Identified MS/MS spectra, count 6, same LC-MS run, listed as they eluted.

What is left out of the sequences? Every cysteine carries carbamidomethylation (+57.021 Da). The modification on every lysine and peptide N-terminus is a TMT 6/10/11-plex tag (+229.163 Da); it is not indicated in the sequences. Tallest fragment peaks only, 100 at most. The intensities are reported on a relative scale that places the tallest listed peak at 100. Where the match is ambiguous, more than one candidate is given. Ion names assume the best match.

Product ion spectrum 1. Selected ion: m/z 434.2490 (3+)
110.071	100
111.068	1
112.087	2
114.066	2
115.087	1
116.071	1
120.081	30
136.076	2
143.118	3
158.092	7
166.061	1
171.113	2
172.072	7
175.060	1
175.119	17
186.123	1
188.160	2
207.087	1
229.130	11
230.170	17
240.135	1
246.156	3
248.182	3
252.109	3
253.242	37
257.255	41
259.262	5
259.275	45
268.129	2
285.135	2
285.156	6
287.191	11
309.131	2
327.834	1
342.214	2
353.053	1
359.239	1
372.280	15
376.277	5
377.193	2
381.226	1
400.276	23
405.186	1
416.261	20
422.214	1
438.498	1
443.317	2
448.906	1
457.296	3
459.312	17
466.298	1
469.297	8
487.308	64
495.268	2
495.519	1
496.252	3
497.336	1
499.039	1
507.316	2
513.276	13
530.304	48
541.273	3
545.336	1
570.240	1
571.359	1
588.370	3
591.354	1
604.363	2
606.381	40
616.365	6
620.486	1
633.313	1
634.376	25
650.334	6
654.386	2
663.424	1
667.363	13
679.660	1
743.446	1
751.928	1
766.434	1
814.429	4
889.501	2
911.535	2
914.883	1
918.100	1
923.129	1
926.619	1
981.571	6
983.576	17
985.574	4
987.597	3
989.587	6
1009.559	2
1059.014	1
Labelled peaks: 175.119 -> y1 +R, 246.156 -> y2 +A, 359.239 -> y3 +I, 416.261 -> y4 +G, 530.304 -> y5 +N, 667.363 -> y6 +H, 814.429 -> y7 +F, 287.191 -> b1 +G, 400.276 -> b2 +L, 487.308 -> b3 +S, 634.376 -> b4 +F, 158.092 -> y1-NH3, 229.130 -> y2-NH3, 342.214 -> y3-NH3, 513.276 -> y5-NH3, 650.334 -> y6-NH3, 469.297 -> b3-H2O, 616.365 -> b4-H2O, 372.280 -> a2, 459.312 -> a3, 606.381 -> a4, 143.118 -> int. GI-CO, 171.113 -> int. GI, 172.072 -> int. NG, 252.109 -> int. HN, 285.135 -> int. FH, 285.156 -> int. NGI, 309.131 -> int. HNG, 422.214 -> int. HNGI, 110.071 -> imm. H, 112.087 -> imm. R-NH3, 120.081 -> imm. F, 230.170 -> whole tag
Likeliest peptide: GLSFHNGIAR (confident)
PTMs: only the fixed ones | Chemical formula: C55[13C]4H94N17[15N]O15 | Bonds covered: 9 of 9

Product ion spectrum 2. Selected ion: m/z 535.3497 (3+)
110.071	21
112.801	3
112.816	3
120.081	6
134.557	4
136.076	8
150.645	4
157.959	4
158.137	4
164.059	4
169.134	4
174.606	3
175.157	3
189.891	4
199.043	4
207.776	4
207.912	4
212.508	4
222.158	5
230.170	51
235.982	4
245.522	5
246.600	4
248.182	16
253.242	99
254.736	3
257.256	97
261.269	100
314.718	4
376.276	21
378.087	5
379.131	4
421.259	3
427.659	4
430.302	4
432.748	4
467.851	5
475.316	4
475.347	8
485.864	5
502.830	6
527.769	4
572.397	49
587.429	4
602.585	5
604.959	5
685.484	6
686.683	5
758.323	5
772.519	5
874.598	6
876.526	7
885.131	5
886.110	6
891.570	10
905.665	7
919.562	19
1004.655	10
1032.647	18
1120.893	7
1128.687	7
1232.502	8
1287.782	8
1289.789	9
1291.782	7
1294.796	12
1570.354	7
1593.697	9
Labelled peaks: 376.276 -> y1 +K, 475.347 -> y2 +V, 572.397 -> y3 +P, 685.484 -> y4 +L, 772.519 -> y5 +S, 587.429 -> b1 +K, 919.562 -> b5, 1032.647 -> b6 +L, 891.570 -> a5, 1004.655 -> a6, 230.170 -> whole tag
Likeliest peptide: KSTGSLPVK (confident)
PTMs: only the fixed ones | Chemical formula: C64[13C]12H133N14[15N]3O19 | Bonds covered: 6 of 8

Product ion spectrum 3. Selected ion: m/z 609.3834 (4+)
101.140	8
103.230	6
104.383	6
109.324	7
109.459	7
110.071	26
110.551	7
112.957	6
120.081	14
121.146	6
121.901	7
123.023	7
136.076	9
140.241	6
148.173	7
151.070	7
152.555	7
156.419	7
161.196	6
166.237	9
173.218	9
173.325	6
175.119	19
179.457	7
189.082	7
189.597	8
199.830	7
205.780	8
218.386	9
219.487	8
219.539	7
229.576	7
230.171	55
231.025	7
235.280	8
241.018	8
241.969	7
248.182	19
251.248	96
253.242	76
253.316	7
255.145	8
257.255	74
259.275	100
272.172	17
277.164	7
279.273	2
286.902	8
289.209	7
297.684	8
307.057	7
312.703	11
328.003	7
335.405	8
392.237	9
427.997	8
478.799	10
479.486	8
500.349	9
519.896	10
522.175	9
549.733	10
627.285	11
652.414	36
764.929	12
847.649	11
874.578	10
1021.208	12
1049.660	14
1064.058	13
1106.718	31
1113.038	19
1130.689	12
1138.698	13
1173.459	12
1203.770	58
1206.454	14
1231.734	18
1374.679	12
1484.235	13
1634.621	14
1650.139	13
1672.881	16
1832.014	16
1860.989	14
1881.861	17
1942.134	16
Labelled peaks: 175.119 -> y1 +R, 272.172 -> y2 +P, 652.414 -> y6, 1106.718 -> y8 +PK, 1203.770 -> y9 +P, 874.578 -> b4, 1130.689 -> b6 +QQ, 1231.734 -> b7 +T, 255.145 -> y2-NH3, 230.171 -> whole tag
Likeliest peptide: KSSLQQTPPKPVAIPR (fairly confident)
PTMs: only the fixed ones | Chemical formula: C102[13C]12H195N26[15N]3O28 | Bonds covered: 7 of 15

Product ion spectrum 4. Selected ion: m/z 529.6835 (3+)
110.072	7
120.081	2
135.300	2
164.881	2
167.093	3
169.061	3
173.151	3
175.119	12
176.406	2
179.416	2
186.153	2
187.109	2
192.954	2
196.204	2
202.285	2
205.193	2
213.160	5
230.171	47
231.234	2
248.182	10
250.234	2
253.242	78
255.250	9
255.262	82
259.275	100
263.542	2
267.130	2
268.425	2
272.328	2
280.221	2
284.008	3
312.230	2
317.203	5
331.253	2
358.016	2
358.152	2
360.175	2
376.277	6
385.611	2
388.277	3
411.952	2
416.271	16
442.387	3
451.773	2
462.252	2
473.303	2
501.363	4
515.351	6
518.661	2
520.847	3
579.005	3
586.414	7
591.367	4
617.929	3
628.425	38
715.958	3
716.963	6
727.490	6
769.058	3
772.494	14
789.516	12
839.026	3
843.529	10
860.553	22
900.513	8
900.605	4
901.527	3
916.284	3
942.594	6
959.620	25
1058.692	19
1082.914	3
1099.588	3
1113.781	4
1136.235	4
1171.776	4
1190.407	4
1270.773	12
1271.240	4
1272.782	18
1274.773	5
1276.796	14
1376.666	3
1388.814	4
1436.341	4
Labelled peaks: 175.119 -> y1 +R, 789.516 -> y5, 860.553 -> y6 +A, 959.620 -> y7 +V, 1058.692 -> y8 +V, 1171.776 -> y9 +L, 317.203 -> b1 +S, 416.271 -> b2 +V, 628.425 -> b4 +LV, 727.490 -> b5 +V, 515.351 -> y2-NH3, 772.494 -> y5-NH3, 843.529 -> y6-NH3, 520.847 -> y8-H2O^2+, 388.277 -> a2, 501.363 -> a3, 312.230 -> int. VLV, 230.171 -> whole tag
Likeliest peptide: SVLVVAGSLKR (confident)
PTMs: only the fixed ones | Chemical formula: C66[13C]8H133N17[15N]2O18 | Bonds covered: 7 of 10

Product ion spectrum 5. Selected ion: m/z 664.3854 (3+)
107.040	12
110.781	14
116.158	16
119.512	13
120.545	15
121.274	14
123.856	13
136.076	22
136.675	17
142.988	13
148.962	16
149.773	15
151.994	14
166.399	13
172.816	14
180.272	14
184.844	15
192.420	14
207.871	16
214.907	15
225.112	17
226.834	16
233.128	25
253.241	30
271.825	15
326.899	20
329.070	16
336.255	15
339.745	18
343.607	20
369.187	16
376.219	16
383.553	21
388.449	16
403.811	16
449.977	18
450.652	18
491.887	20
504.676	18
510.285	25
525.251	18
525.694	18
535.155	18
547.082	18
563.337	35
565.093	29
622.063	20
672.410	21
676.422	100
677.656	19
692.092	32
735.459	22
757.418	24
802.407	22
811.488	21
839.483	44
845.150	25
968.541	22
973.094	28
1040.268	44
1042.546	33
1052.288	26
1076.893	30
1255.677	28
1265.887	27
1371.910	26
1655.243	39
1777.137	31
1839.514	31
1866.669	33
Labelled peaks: 968.541 -> y6, 563.337 -> b3 +AVY, 676.422 -> b4 +I, 839.483 -> b5 +Y, 811.488 -> a5, 136.076 -> imm. Y
Likeliest peptide: AVYIYLAPYFANK (fairly confident)
PTMs: only the fixed ones | Chemical formula: C93[13C]8H149N17[15N]2O22 | Bonds covered: 4 of 12

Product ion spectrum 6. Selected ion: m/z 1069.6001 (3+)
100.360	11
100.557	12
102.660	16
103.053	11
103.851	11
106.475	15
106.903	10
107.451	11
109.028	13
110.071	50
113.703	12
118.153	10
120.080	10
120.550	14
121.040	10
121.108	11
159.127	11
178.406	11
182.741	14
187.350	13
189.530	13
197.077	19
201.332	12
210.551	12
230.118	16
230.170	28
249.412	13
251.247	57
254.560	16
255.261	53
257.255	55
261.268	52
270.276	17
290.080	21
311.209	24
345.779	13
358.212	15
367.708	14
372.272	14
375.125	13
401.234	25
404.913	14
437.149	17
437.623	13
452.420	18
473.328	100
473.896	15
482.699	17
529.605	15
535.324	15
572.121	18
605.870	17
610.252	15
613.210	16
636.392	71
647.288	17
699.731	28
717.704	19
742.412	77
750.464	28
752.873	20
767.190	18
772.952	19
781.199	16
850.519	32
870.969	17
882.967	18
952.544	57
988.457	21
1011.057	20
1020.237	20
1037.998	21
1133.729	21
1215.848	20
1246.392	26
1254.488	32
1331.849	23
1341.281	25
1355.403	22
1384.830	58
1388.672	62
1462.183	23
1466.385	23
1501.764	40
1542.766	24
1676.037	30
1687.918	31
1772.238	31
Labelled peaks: 473.328 -> y2 +PK, 636.392 -> y3 +Y, 850.519 -> y5 +TI, 1384.830 -> y11, 401.234 -> b2 +GN, 742.412 -> b5 +PPF, 952.544 -> b7 +PI, 1388.672 -> b10 +FCE, 1501.764 -> b11 +I, 358.212 -> int. FPI, 437.149 -> int. FCE, 535.324 -> int. PPAGIV, 647.288 -> int. PIFCE, 110.071 -> imm. H, 120.080 -> imm. F, 230.170 -> whole tag
Likeliest peptide: GNPPFPIFCEILAHPPAGIVTIYPK (fairly confident)
PTMs: only the fixed ones | Chemical formula: C148[13C]8H238N32[15N]2O36S | Bonds covered: 9 of 24

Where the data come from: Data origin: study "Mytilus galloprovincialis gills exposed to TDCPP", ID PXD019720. In terms of species, the sample is from Mytilus galloprovincialis. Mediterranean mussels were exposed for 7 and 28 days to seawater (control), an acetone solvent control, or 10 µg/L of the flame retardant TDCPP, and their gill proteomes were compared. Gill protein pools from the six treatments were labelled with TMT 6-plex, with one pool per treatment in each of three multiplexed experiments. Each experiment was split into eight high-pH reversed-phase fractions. Sample details: run type: fraction series; material: gills; mixed conditions: control, solvent control (acetone) and TDCPP 10 µg/L at 7 and 28 days; extract: high pH reversed-phase peptide fraction; fraction: fraction 8. The proteins had been digested by trypsin. Instrument of acquisition: LTQ Orbitrap Elite.